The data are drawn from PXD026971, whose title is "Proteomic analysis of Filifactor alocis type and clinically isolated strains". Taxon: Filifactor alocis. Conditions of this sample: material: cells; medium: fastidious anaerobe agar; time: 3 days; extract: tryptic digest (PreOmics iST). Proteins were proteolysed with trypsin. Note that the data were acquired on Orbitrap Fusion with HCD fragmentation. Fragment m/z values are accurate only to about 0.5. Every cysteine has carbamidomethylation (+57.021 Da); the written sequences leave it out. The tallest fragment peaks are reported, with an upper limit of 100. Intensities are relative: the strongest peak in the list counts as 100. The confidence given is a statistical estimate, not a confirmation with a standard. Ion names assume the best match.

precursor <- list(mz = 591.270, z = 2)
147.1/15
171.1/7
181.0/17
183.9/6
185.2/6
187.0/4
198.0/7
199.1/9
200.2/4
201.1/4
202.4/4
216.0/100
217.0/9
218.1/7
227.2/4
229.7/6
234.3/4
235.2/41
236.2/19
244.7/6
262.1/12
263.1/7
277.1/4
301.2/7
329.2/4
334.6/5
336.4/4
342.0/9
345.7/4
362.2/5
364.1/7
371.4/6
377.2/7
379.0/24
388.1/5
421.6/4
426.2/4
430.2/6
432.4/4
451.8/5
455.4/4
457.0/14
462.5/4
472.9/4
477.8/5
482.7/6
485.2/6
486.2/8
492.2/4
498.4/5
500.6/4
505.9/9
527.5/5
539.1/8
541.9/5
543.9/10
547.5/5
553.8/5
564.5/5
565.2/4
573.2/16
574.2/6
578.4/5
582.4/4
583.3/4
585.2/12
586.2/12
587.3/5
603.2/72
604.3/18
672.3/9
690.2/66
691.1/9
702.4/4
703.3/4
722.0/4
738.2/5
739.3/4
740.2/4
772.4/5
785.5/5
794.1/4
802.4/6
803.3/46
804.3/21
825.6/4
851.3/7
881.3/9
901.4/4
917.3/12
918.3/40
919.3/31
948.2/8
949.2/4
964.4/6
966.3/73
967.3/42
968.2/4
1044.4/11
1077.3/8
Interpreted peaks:
b2: 216.0
y8: 966.3
y5: 603.2
y6: 690.2
y7: 803.3
y8 iso1: 967.3
b3: 379.0
y7 iso1: 804.3
y5 iso1: 604.3
y1: 147.1
y5-NH3: 586.2
y2: 262.1
y5-H2O: 585.2
y6-H2O: 672.3
y6 iso1: 691.1
b2-NH3: 199.1
y3: 377.2
b2-H2O: 198.0
y5-NH3 iso1: 587.3
b4: 492.2
Leading candidate: SQYLSPEDDK [99%]
Modifications: none
Explained intensity: 49%
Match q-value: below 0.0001
Protein: Nuclease SbcCD subunit C (HMPREF0389_00983, D6GQK8)
Protein positions: 69-78
Species: Filifactor alocis
Precursor neutral mass: 1180.525 Da